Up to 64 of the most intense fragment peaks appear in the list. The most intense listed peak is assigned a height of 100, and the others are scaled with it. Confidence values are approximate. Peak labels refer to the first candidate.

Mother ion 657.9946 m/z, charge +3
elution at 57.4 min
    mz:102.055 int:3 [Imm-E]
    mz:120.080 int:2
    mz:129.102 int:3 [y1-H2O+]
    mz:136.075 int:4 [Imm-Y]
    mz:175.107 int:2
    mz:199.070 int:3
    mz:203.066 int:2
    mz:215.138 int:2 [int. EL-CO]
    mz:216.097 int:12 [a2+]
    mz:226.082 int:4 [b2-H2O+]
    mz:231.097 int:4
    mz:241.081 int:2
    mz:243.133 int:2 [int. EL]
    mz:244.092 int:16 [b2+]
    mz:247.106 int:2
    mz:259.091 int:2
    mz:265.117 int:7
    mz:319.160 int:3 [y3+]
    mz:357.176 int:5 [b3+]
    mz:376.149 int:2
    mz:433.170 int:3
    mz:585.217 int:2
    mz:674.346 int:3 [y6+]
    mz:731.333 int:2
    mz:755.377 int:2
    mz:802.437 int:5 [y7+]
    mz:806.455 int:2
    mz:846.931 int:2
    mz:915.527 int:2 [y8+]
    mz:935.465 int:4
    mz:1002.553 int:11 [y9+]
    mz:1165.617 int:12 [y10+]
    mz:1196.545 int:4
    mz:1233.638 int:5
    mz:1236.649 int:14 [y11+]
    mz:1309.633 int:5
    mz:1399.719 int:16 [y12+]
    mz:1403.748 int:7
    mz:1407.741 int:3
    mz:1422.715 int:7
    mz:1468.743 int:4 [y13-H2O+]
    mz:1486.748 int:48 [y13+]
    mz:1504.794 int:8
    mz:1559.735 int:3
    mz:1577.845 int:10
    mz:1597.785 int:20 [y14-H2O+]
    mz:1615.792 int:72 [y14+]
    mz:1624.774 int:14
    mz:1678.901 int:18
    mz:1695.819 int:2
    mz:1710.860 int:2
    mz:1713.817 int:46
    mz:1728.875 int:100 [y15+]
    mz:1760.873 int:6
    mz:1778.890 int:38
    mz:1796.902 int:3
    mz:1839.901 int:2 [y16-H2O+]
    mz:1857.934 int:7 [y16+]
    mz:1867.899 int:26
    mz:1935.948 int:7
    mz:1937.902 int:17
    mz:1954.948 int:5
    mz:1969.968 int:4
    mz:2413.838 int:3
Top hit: NELESYAYSLKNQIGDK - 99%
Mods: none | Monoisotopic mass: 1970.9585 Da | Mass error: +1.7 ppm | Share of listed intensity explained: 56% | From protein: Endoplasmic reticulum chaperone BiP (HSPA5, Q0VCX2) | Protein positions: 564-580 | Order not fixed by the main ion series: N12-I14, G15-K17

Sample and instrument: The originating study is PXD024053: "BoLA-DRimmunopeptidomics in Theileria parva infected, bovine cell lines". Source organism: Bos taurus. No enzymatic digestion preceded the measurement of these peptides.